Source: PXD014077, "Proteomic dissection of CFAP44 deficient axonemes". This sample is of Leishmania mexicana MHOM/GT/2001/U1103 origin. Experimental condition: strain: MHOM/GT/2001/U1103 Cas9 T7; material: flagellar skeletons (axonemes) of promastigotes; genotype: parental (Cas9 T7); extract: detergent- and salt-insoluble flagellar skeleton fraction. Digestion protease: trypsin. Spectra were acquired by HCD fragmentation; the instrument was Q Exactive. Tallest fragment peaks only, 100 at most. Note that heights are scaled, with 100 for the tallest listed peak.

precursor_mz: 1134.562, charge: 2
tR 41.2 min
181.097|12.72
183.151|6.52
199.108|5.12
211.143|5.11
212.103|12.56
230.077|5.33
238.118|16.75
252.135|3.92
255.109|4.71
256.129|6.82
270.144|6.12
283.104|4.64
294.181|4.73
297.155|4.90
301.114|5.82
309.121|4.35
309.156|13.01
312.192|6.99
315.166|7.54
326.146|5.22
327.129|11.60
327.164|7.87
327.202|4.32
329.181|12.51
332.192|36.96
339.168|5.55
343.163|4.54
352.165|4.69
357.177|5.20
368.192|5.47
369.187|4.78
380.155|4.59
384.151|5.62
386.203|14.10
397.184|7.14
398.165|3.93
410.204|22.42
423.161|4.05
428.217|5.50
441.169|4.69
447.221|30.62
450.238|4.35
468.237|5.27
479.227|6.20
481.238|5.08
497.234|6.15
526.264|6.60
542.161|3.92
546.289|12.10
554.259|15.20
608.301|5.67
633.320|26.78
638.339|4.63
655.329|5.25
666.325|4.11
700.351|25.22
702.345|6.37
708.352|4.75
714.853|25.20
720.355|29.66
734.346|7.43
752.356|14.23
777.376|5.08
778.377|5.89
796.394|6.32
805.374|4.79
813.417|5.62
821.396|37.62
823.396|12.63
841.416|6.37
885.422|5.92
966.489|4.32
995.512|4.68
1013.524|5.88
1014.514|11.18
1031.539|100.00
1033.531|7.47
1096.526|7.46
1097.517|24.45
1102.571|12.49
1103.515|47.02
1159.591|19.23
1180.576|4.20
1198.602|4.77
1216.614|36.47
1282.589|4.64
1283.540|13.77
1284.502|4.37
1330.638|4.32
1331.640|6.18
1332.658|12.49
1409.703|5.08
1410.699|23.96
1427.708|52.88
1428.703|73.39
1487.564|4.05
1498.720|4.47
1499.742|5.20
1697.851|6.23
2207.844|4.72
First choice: AN(deam)GGLTGPTAPNGGAPLTSSVDGQK
Posterior probability: 95%
Runners-up: none
Mods: deamidation on N2; Formula: C94H154N28O37; Calculated monoisotopic mass: 2267.1030 Da; Matched intensity: 62%; Cleavages seen: 12 of 24; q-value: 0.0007; From protein: Soluble NSF attachment protein, SNAP family protein (LMXM_02_0310, E9AJJ4); Organism: Leishmania mexicana; Measured neutral mass: 2267.109 Da; Residues whose order the peaks leave open: A1-G4, L5-A10, P11-N12, P16-L17, G23-K25
Annotated peaks:
- 332.192: y3 +GQK
- 447.221: y4 +D
- 546.289: y5 +V
- 633.320: y6 +S
- 720.355: y7 +S
- 821.396: y8 +T
- 1031.539: y10 +PL
- 1102.571: y11 +A
- 1159.591: y12 +G
- 1216.614: y13 +G
- 1427.708: y15 +PN
- 301.114: b4
- 315.166: y3-NH3
- 702.345: y7-H2O
- 1013.524: y10-H2O
- 1014.514: y10-NH3
- 1198.602: y13-H2O
- 1409.703: y15-H2O
- 1410.699: y15-NH3
- 283.104: b4-H2O
- 497.234: b6-H2O
- 554.259: b7-H2O
- 752.356: b9-H2O
- 823.396: b10-H2O
- 181.097: internal PT-H2O
- 183.151: internal PL-CO
- 199.108: internal PT
- 211.143: internal PL
- 212.103: internal PN
- 230.077: internal N(deam)GG
- 238.118: internal TGP-H2O
- 252.135: internal PTA-H2O
- 256.129: internal TGP
- 270.144: internal PTA
- 294.181: internal PLT-H2O
- 312.192: internal PLT
- 326.146: internal PNGG
- 327.164: internal GPTA
- 329.181: internal GGLT
- 343.163: internal N(deam)GGL
- 357.177: internal TGPT
- 397.184: internal PNGGA
- 481.238: internal PTAPN
- 1428.703: y15 13C